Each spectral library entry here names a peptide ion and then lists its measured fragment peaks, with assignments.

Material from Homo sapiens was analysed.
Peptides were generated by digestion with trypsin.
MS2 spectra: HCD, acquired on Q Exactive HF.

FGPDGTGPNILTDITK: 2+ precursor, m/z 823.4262
(120.081 : 671) "immonium F"
(127.087 : 87)
(129.102 : 433) "y1-H2O"
(130.065 : 184)
(130.087 : 203) "y1-NH3"
(136.075 : 105)
(145.097 : 122)
(147.113 : 465) "y1"
(155.082 : 123)
(169.133 : 86)
(173.092 : 138)
(180.102 : 178)
(185.092 : 129)
(197.128 : 237)
(199.180 : 84)
(201.122 : 87)
(205.097 : 85) "b2"
(207.113 : 87)
(211.119 : 248)
(211.141 : 78)
(212.103 : 455)
(213.087 : 584)
(214.155 : 85)
(215.139 : 121)
(215.533 : 97)
(215.557 : 105)
(221.128 : 277)
(227.102 : 126)
(227.176 : 92)
(228.134 : 98)
(230.149 : 125) "y2-H2O"
(233.164 : 157)
(235.121 : 107)
(239.114 : 283)
(248.161 : 796) "y2"
(249.123 : 132)
(261.126 : 117)
(270.108 : 566) "internal-GPD"
(271.106 : 87)
(272.171 : 202)
(319.210 : 103)
(325.148 : 79)
(325.188 : 126) "internal-PNI"
(331.179 : 98)
(349.160 : 102)
(352.199 : 82)
(353.144 : 108)
(355.161 : 103)
(359.171 : 477)
(361.243 : 226) "y3"
(362.182 : 95)
(371.162 : 115)
(380.195 : 106)
(385.168 : 85)
(410.164 : 168)
(417.174 : 163) "b4"
(419.277 : 103)
(422.202 : 128)
(428.177 : 95) "internal-PDGTG"
(437.287 : 397)
(442.277 : 111)
(444.263 : 112)
(447.270 : 221)
(450.212 : 119)
(465.282 : 610)
(468.228 : 92)
(472.255 : 231)
(476.276 : 262) "y4"
(557.237 : 130) "b6-H2O"
(577.322 : 465) "y5"
(585.335 : 93)
(596.242 : 97)
(597.273 : 162)
(606.322 : 84)
(626.403 : 133)
(654.347 : 130) "internal-PNILTD"
(676.380 : 429)
(682.368 : 94)
(690.407 : 498) "y6"
(710.364 : 100)
(712.379 : 93) "y14-H2O^2+"
(721.378 : 145) "y14^2+"
(752.360 : 94)
(778.440 : 118)
(778.970 : 89)
(781.420 : 108)
(789.460 : 101)
(795.451 : 999)
(803.490 : 110) "y7"
(1004.543 : 264)
(1014.580 : 406) "y9"
(1043.556 : 96)
(1071.606 : 800) "y10"
(1117.607 : 105)
(1172.651 : 245) "y11"
(1185.628 : 94)
(1229.678 : 378) "y12"
(1308.762 : 82)
(1309.781 : 82)
(1344.694 : 149) "y13"
Certainty: 0.99